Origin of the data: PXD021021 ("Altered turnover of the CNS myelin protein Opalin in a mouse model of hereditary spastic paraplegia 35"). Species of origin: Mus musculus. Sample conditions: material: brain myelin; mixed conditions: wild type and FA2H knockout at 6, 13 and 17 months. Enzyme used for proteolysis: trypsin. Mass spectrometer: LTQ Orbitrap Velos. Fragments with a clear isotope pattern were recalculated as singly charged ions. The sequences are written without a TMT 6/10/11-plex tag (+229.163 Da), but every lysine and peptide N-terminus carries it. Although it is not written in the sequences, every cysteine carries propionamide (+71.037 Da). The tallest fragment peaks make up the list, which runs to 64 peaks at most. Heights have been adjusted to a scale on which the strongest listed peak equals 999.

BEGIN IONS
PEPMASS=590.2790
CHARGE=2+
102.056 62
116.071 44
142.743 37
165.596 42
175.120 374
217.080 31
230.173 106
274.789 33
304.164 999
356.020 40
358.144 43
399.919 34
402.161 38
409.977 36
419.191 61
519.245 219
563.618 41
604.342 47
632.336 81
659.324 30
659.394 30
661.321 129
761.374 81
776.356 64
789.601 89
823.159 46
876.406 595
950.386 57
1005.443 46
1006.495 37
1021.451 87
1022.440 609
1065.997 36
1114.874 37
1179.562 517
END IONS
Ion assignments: 102.056 is Imm-E, 175.120 is y1+, 230.173 is whole tag, 304.164 is y2+, 402.161 is y3-NH3+, 419.191 is y3+, 519.245 is b2+, 604.342 is a3+, 632.336 is b3+, 661.321 is y5+, 761.374 is b4+, 776.356 is y6+, 876.406 is b5+, 1005.443 is b6+, 1179.562 is parent+
Plausible peptides:
- CDLEDER - 0.99
PTMs: only the fixed ones; Backbone bonds with an ion: 6 of 6; Observed mass: 1178.543 Da; Order taken from the database: none